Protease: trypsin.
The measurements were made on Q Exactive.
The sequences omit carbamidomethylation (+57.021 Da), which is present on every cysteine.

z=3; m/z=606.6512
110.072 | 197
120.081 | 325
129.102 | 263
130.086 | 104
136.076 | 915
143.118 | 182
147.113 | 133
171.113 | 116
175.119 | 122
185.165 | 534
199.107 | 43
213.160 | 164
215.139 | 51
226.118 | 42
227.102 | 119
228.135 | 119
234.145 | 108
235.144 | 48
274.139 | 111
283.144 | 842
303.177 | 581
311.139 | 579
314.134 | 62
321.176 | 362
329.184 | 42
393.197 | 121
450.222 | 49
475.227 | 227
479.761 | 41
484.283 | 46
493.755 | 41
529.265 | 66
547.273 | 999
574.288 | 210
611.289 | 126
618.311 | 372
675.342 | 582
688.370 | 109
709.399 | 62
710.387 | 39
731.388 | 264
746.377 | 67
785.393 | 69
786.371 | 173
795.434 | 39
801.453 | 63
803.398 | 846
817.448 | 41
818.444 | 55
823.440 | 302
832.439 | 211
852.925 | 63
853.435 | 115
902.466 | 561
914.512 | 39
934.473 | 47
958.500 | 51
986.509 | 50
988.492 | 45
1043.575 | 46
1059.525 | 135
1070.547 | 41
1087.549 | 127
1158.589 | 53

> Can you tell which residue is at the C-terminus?
K, lysine.

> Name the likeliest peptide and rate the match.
{"LVDRPQNYTLAPESSK": "almost certain"}

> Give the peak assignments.
mz,ion
129.10,y1-H2O+
130.09,y1-NH3+
136.08,imm. Y
147.11,y1+
185.17,a2+
199.11,internal PE-CO
213.16,b2+
215.14,internal TL
226.12,internal PQ
227.10,internal PE
234.15,y2+
274.14,y5++
314.13,internal PES
321.18,y3+
450.22,y4+
484.28,b4+
493.76,b8++
529.27,y5-H2O+
547.27,y5+
618.31,y6+
709.40,b6+
731.39,y7+
803.40,y14++
823.44,b7+
832.44,y8+
852.93,y15++
986.51,b8+
1087.55,b9+

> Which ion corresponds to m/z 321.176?
The annotation at m/z 321.176 is y3+, which stands for the last 3 residues (SSK), charge 1+.

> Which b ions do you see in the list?
b2, b4, b6, b7, b8 and b9.

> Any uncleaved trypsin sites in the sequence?
Zero missed sites.